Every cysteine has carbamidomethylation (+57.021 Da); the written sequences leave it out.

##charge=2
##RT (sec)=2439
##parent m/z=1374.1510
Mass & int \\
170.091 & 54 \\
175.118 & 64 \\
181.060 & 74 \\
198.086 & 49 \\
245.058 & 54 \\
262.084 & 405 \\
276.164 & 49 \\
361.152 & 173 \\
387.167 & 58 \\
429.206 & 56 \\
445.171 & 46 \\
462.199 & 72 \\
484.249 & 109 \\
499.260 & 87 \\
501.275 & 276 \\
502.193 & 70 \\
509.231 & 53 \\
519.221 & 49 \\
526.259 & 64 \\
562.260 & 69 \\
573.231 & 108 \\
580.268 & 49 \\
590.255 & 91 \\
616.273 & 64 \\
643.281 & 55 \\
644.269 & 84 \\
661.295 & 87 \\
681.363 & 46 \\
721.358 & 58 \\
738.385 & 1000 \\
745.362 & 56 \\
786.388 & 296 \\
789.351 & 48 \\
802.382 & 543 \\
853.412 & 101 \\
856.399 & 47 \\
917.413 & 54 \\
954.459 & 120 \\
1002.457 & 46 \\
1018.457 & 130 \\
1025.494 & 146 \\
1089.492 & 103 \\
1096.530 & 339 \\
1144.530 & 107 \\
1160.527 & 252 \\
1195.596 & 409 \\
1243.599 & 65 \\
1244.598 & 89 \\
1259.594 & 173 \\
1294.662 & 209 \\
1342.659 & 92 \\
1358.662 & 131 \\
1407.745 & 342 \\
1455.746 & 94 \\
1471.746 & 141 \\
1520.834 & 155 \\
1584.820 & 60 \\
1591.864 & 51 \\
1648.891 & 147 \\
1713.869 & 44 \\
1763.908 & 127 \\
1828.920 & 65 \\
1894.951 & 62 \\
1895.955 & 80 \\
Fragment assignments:
y1+: 175.118
y2+: 276.164
y4+: 501.275
y6+: 745.362
y7+: 802.382
y8+: 917.413
y9+: 1018.457
y10+: 1089.492
y11+: 1160.527
y12+: 1259.594
y13+: 1358.662
y14+: 1471.746
y15+: 1584.820
b2+: 262.084
b3+: 361.152
b4+: 462.199
b5+: 519.221
b6+: 590.255
b7+: 661.295
b8+: 789.351
y4-NH3+: 484.249
y6-CH4SO+: 681.363
y7-CH4SO+: 738.385
y8-CH4SO+: 853.412
y9-CH4SO+: 954.459
y10-CH4SO+: 1025.494
y11-CH4SO+: 1096.530
y12-CH4SO+: 1195.596
y13-CH4SO+: 1294.662
y14-CH4SO+: 1407.745
y15-CH4SO+: 1520.834
y16-CH4SO+: 1591.864
y17-CH4SO+: 1648.891
y18-CH4SO+: 1763.908
y19-CH4SO+: 1894.951
b2-CH4SO+: 198.086
b2-NH3+: 245.058
b4-NH3+: 445.171
b5-NH3+: 502.193
b6-CH4SO+: 526.259
b6-NH3+: 573.231
b7-H2O+: 643.281
b7-NH3+: 644.269
a6+: 562.260
y19-CH4SO+ 13C: 1895.955
Call: NM[+15.9949]VTGAAQMDGAILVVAATDGPM[+15.9949]PQTR
ID confidence: firm, 99%
Mods: oxidation on M2 and oxidation on M23
Molecular formula: C113H191N33O40S3
Share of listed intensity explained: 82%
Backbone bonds with an ion: 20 of 26
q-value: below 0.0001
Species: Flavobacterium johnsoniae

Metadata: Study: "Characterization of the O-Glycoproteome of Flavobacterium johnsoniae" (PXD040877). The sample is from Flavobacterium johnsoniae UW101. Sample details: strain: UW101; material: soluble fraction; extract: SDS-PAGE gel bands, trypsin digest. The enzyme used for digestion was trypsin. Instrument for these spectra: Orbitrap Fusion Lumos.